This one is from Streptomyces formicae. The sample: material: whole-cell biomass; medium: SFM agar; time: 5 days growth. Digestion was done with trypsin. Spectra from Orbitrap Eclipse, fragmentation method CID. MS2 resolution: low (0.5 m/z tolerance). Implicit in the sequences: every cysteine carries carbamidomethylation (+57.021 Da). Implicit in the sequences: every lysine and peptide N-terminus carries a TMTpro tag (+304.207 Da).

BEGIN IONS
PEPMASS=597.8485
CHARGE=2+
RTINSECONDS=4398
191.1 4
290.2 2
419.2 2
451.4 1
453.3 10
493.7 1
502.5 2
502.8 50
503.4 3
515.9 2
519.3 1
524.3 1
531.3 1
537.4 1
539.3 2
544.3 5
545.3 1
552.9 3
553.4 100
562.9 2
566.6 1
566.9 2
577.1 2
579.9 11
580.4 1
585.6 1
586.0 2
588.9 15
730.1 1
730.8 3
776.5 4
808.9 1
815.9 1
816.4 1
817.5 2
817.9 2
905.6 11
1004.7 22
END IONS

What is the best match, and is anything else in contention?
LTSGIEVTA
Probability: 0.99
Not ruled out: none in contention

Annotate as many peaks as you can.
y2 191.1 | y3 290.2 | b5 776.5 | b6 905.6 | b7 1004.7 | precursor-H2O²⁺ 588.9

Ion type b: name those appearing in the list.
b5, b6 and b7.

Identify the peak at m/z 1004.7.
m/z 1004.7 corresponds to b7, i.e. the first 7 residues (LTSGIEV), charge 1+.

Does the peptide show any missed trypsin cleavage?
It has none.